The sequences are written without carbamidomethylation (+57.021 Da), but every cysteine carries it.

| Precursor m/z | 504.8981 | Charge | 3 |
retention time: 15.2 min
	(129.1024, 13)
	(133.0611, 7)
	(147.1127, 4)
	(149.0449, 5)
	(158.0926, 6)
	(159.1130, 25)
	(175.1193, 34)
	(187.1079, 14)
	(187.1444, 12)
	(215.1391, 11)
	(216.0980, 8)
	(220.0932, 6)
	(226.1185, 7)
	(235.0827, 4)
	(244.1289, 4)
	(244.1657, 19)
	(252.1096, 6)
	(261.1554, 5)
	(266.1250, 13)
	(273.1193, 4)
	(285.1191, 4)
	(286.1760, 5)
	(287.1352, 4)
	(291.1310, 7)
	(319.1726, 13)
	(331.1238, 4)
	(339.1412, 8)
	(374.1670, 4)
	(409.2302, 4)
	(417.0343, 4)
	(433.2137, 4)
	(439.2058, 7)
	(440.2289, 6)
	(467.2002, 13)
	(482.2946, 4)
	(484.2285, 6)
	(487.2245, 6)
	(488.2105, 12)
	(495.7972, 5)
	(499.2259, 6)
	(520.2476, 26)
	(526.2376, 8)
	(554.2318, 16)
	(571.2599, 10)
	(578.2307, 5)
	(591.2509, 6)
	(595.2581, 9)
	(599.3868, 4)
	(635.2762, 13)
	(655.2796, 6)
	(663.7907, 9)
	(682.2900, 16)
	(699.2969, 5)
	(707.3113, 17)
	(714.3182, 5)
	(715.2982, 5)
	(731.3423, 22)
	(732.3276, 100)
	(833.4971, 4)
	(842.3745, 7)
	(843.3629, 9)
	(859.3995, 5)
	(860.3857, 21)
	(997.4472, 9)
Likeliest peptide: VSGASNHQPN(deam)SNSGR (0.98)
Modifications: deamidation on N10 | Theoretical neutral mass: 1511.6713 Da | Source protein: Isoleucine--tRNA ligase, mitochondrial (IARS2, Q9NSE4) | Organism: Homo sapiens | Observed mass: 1511.672 Da | Order not fixed by the main ion series: A4-N6, S13-G14
Assigned peaks: y1-NH3 = 158.0926 | a2 = 159.1130 | y1 = 175.1193 | b2 = 187.1079 | SGA internal = 216.0980 | b3-H2O = 226.1185 | b3 = 244.1289 | NH internal = 252.1096 | HQ internal = 266.1250 | ASN internal = 273.1193 | y3 = 319.1726 | SNH internal = 339.1412 | y4 = 433.2137 | SNHQ internal = 467.2002 | y9 2+ = 499.2259 | y5 = 520.2476 | y11-NH3 2+ = 591.2509 | y6 = 635.2762 | y13-NH3 2+ = 655.2796 | y13 2+ = 663.7907 | y14 2+ = 707.3113 | y7-H2O = 714.3182 | y7-NH3 = 715.2982 | y7 = 732.3276 | y8-H2O = 842.3745 | y8-NH3 = 843.3629 | y8 = 860.3857 | y9 = 997.4472

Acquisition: Origin (species): Homo sapiens. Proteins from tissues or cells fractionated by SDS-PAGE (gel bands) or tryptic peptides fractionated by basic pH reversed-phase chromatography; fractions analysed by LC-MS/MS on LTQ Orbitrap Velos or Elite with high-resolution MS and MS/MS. The sample: clinical group: histologically normal; time: fetal; material: heart; extract: basic reversed-phase peptide fractionation; method: basic reversed-phase fractionation, LTQ Orbitrap Elite; fraction: 15. Peptide fragmentation: HCD.